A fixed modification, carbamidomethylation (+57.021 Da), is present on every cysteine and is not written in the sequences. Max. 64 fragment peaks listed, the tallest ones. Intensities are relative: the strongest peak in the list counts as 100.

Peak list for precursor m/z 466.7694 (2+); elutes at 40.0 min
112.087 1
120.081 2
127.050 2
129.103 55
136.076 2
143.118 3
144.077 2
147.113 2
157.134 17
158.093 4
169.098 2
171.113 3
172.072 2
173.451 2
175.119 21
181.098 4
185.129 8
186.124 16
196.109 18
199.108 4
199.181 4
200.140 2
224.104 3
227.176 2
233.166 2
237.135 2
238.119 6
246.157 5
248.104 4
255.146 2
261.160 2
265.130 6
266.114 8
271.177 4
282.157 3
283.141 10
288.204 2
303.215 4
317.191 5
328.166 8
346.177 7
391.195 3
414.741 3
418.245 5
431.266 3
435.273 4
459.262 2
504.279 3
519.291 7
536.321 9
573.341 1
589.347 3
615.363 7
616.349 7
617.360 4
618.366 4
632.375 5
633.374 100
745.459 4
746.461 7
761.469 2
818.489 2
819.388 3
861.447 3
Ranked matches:
1. NGKPTFLR - 0.99
Modifications: none
Chemical formula: C42H69N13O11
Theoretical neutral mass: 931.5240 Da
Share of listed intensity explained: 55%
Peaks accounted for: 175.119 is y1+; 288.204 is y2+; 435.273 is y3+; 536.321 is y4+; 633.374 is y5+; 317.191 is y5++; 761.469 is y6+; 818.489 is y7+; 172.072 is b2+; 158.093 is y1-NH3+; 271.177 is y2-NH3+; 418.245 is y3-NH3+; 519.291 is y4-NH3+; 615.363 is y5-H2O+; 616.349 is y5-NH3+; 282.157 is b3-H2O+; 283.141 is b3-NH3+; 144.077 is a2+; 171.113 is int(PT-CO); 181.098 is int(PT-H2O); 186.124 is int(GK); 199.108 is int(PT); 233.166 is int(FL-CO); 261.160 is int(FL); 328.166 is int(PTF-H2O); 346.177 is int(PTF); 459.262 is int(PTFL); 112.087 is imm R-NH3; 120.081 is imm F

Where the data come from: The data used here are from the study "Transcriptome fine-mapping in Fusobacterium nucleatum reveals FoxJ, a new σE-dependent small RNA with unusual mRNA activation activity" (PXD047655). Organism(s): Fusobacterium nucleatum subsp. nucleatum ATCC 23726. Sample conditions: strain: ATCC 23726; material: cells; genome: NZ_CP028109.1. Proteins were digested with trypsin. The instrument was Orbitrap Fusion, and the fragmentation method was HCD.